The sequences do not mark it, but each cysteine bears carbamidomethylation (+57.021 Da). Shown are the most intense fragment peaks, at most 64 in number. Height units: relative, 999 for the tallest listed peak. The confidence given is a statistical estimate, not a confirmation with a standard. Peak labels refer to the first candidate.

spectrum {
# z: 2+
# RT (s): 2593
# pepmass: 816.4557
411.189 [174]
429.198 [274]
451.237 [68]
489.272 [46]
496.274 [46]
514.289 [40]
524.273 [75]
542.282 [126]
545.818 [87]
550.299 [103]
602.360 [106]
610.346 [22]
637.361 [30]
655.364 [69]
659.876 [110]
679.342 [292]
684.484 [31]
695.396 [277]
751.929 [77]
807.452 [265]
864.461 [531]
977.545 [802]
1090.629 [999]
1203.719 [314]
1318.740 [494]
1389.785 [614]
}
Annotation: y9 = 977.545 | y9 2+ = 489.272 | y10 = 1090.629 | y10 2+ = 545.818 | y11 = 1203.719 | y11 2+ = 602.360 | y13 = 1389.785 | y13 2+ = 695.396 | y14 2+ = 751.929 | b4 = 429.198 | b5 = 542.282 | b6 = 655.364 | b4-H2O = 411.189 | b5-H2O = 524.273 | b6-H2O = 637.361 | a5 = 514.289 | precursor-H2O 2+ = 807.452
Plausible peptides: {"EIGELIAKAM[Oxidation]EKVGK": "probable, 90%"}
Modifications: oxidation on M10
Calculated mass: 1630.8964 Da
Precursor error: +0.3 ppm
Bond coverage: 5 of 14
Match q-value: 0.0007
Residues whose order the peaks leave open: G3-E4, A7-K15

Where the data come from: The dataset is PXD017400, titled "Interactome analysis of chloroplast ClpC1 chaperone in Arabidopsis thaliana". Source species: Arabidopsis thaliana. Conditions of this sample: material: rosette leaf, StrepTactin affinity eluate. The proteins underwent trypsin digestion. Acquisition was done on Q Exactive.